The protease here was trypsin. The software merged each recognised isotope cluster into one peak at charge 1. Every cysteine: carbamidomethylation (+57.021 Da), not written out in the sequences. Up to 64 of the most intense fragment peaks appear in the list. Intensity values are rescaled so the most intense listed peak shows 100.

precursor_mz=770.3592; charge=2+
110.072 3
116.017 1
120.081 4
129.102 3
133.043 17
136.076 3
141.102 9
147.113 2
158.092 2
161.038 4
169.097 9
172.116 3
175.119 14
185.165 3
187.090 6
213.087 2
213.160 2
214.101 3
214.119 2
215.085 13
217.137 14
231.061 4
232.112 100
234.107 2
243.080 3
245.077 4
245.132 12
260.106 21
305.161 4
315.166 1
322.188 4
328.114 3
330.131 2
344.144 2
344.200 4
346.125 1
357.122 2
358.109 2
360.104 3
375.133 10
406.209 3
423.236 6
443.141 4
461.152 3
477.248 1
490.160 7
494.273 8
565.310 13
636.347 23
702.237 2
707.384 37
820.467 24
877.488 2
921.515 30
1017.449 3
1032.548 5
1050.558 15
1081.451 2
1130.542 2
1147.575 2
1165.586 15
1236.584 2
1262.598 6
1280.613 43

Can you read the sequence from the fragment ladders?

The precursor at m/z 770.3592 with charge 2+ has a neutral mass of 1538.704 Da.

y ladder (C-terminus first), start = water + proton (19.018):
y1 175.119: +156.101 = R
y2 322.188: +147.069 = F
y3 423.236: +101.048 = T
y4 494.273: +71.037 = A
y5 565.310: +71.037 = A
y6 636.347: +71.037 = A
y7 707.384: +71.037 = A
y8 820.467: +113.083 = L/I
y9 921.515: +101.048 = T
y10 1050.558: +129.043 = E
y11 1165.586: +115.028 = D
y12 1280.613: +115.027 = D
MH+ minus the last y ion: 259.10 = perhaps C(+57.02) + V, or M + Q (order unknown)

Beginning at a proton (1.007), read the b ions from the N-terminus:
b2 260.106: +259.099 = perhaps C(+57.02) + V, or M + Q (order unknown)
b3 375.133: +115.027 = D
b4 490.160: +115.027 = D

The steps fix {259.099}DDETLAAAATFR, where a mass stands for residues that they leave open. Each L may be isoleucine.

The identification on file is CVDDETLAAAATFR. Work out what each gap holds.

The gap of 259.099 is C[+57.0215]V, calculated 259.099.
Its calculated mass is 1538.704 Da, and the precursor gives 1538.704.

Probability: 99%
Assignments:
120.08,imm(F)
133.04,a1
158.09,y1-NH3
175.12,y1
214.12,internal AAA
231.06,internal DD
232.11,a2
245.08,internal DE
260.11,b2
305.16,y2-NH3
315.17,internal AAAT
322.19,y2
328.11,internal DET-H2O
330.13,internal VDD
346.13,internal DET
357.12,b3-H2O
360.10,internal DDE
375.13,b3
406.21,y3-NH3
423.24,y3
461.15,internal DDET
477.25,y4-NH3
490.16,b4
494.27,y4
565.31,y5
636.35,y6
702.24,b6-H2O
707.38,y7
820.47,y8
921.52,y9
1032.55,y10-H2O
1050.56,y10
1147.58,y11-H2O
1165.59,y11
1262.60,y12-H2O
1280.61,y12